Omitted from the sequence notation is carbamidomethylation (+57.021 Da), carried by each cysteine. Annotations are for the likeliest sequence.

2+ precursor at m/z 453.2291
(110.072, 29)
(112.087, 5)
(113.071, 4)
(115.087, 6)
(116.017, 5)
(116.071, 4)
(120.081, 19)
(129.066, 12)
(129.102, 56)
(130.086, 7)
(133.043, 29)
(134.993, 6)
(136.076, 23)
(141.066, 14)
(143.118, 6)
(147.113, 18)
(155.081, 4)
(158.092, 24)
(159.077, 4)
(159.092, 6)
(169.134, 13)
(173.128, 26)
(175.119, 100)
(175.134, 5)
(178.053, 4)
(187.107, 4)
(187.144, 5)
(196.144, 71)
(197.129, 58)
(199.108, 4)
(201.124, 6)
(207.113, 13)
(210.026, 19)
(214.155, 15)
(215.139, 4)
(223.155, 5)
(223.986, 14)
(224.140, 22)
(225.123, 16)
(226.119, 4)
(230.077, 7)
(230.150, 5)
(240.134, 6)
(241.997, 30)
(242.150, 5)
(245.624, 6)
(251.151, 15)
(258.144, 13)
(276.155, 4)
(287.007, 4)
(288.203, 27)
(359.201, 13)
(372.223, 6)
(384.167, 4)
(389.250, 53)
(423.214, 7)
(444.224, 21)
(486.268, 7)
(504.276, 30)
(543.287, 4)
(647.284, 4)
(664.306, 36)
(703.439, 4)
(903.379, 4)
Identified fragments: 175.119 is y1, 288.203 is y2, 389.250 is y3, 504.276 is y4, 664.306 is y5, 242.150 is b2, 158.092 is y1-NH3, 372.223 is y3-NH3, 486.268 is y4-H2O, 647.284 is y5-NH3, 224.140 is b2-H2O, 225.123 is b2-NH3, 384.167 is b3-H2O, 214.155 is a2, 444.224 is precursor-H2O 2+, 112.087 is immonium R-NH3, 133.043 is immonium C(cam)
Proposed peptide: QLCDTLR
Est. probability: 0.99
Runners-up: nothing close
Modified residues: only the fixed ones | Formula: C36H64N12O13S | Calculated mass: 904.4437 Da | Precursor mass error: -0.0 ppm | Share of listed intensity explained: 40% | Protein match: DnaJ homolog subfamily C member 13 (DNAJC13, O75165) | Organism: Homo sapiens | Neutral mass: 904.444 Da | Stretches of unproven order: Q1-L2

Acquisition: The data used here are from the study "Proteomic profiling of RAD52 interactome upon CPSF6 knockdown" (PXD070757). The sample was sourced from Homo sapiens. Conditions of this sample: strain: HEK293T; material: cells; genotype: control shRNA; extract: anti-FLAG immunoprecipitation. Proteins were proteolysed with trypsin. Tandem mass spectra were obtained on Q Exactive by means of HCD fragmentation.